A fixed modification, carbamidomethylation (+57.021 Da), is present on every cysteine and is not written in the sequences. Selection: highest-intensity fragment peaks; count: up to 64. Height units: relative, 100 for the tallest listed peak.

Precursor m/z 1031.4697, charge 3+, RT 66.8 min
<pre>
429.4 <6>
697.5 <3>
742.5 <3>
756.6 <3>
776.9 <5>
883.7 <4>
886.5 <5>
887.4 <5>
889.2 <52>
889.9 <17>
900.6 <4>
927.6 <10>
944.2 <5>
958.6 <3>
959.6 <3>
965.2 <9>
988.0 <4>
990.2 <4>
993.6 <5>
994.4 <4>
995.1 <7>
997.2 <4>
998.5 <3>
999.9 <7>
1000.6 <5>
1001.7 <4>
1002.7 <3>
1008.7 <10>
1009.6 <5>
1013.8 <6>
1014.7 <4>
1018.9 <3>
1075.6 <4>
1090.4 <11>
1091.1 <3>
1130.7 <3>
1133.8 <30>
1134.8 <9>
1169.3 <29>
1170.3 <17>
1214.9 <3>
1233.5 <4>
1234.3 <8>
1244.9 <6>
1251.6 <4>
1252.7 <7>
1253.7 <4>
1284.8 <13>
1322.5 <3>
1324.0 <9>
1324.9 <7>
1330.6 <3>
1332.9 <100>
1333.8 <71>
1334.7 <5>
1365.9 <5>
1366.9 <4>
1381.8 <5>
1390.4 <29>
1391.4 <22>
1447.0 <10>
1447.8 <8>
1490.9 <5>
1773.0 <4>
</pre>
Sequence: ISLDPTEASYEDGYSVSHQLSACFPYR
Confidence: 99%
Modifications: only the fixed ones | Monoisotopic mass: 3091.3869 Da | Matched intensity: 48% | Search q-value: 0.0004 | Taxon: Mus musculus | Measured neutral mass: 3091.387 Da | Residues whose order the peaks leave open: I1-S2, P5-T6, D12-A22, C23-R27
Peak identities:
<pre>
429.4 <6> <b4+>
697.5 <3> <none>
742.5 <3> <y5+>
756.6 <3> <none>
776.9 <5> <none>
883.7 <4> <none>
886.5 <5> <none>
887.4 <5> <none>
889.2 <52> <y23+++>
889.9 <17> <none>
900.6 <4> <none>
927.6 <10> <y24+++>
944.2 <5> <y16++>
958.6 <3> <none>
959.6 <3> <none>
965.2 <9> <y25+++>
988.0 <4> <none>
990.2 <4> <none>
993.6 <5> <none>
994.4 <4> <none>
995.1 <7> <none>
997.2 <4> <none>
998.5 <3> <none>
999.9 <7> <none>
1000.6 <5> <none>
1001.7 <4> <none>
1002.7 <3> <none>
1008.7 <10> <y17++>
1009.6 <5> <none>
1013.8 <6> <none>
1014.7 <4> <none>
1018.9 <3> <none>
1075.6 <4> <none>
1090.4 <11> <y18++>
1091.1 <3> <none>
1130.7 <3> <none>
1133.8 <30> <y19++>
1134.8 <9> <none>
1169.3 <29> <y20++>
1170.3 <17> <none>
1214.9 <3> <none>
1233.5 <4> <y21++>
1234.3 <8> <none>
1244.9 <6> <none>
1251.6 <4> <none>
1252.7 <7> <none>
1253.7 <4> <none>
1284.8 <13> <none>
1322.5 <3> <none>
1324.0 <9> <y23-H2O++ or y23-NH3++>
1324.9 <7> <none>
1330.6 <3> <none>
1332.9 <100> <y23++>
1333.8 <71> <none>
1334.7 <5> <none>
1365.9 <5> <none>
1366.9 <4> <none>
1381.8 <5> <none>
1390.4 <29> <y24++>
1391.4 <22> <none>
1447.0 <10> <y25++>
1447.8 <8> <none>
1490.9 <5> <none>
1773.0 <4> <none>
</pre>

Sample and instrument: Sample origin: Mus musculus. Part of a tissue atlas of mouse protein expression and phosphorylation across nine tissues. These runs hold brain protein expression profiled by GeLC-MS, with 12 gel slices, and testis phosphoproteome profiled by SCX fractionation and IMAC enrichment, with 12 fractions each injected twice. Sample details: run type: fraction series; material: brain; extract: whole proteome, in-gel tryptic digest; fraction: 4. Proteolysis was carried out with trypsin. Mass spectrometer: LTQ Orbitrap. Fragmentation method: CID. Expect fragment mass errors of up to 0.5 m/z.